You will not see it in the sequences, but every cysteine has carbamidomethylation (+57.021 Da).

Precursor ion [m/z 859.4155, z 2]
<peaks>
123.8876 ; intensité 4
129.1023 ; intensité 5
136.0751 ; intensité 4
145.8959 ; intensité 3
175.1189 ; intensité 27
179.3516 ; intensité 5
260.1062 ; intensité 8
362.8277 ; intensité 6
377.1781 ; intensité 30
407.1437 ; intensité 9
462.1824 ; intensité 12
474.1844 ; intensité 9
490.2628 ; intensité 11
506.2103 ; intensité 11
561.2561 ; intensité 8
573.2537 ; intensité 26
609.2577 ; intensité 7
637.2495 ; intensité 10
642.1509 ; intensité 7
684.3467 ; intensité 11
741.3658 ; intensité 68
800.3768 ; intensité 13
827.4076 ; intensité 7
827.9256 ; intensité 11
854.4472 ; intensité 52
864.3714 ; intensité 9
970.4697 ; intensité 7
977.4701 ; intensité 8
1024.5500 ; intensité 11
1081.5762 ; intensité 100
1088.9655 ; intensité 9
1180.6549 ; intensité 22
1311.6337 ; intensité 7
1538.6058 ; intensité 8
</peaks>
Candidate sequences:
* MAGM(+15.99)MVGGILGGHLSDR [0.80]
* MAGMM(+15.99)VGGILGGHLSDR [0.10]
* M(+15.99)AGMMVGGILGGHLSDR [0.05]
The site of the modification is ambiguous.
Protein: Organic anion transporter 7 (SLC22A9, Q8IVM8); Residues: 153-169; Organism: Homo sapiens
Identified fragments, assuming the first:
175.1189 y1
260.1062 b3
377.1781 y3
407.1437 b4
474.1844 b5-64
490.2628 y4
573.2537 b6-64
609.2577 a6
637.2495 b6
684.3467 y6
741.3658 y7
800.3768 b9-64
854.4472 y8
864.3714 b9
977.4701 b10
1024.5500 y10
1081.5762 y11
1180.6549 y12

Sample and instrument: The specimen is from Homo sapiens. Note that fragmentation was by HCD.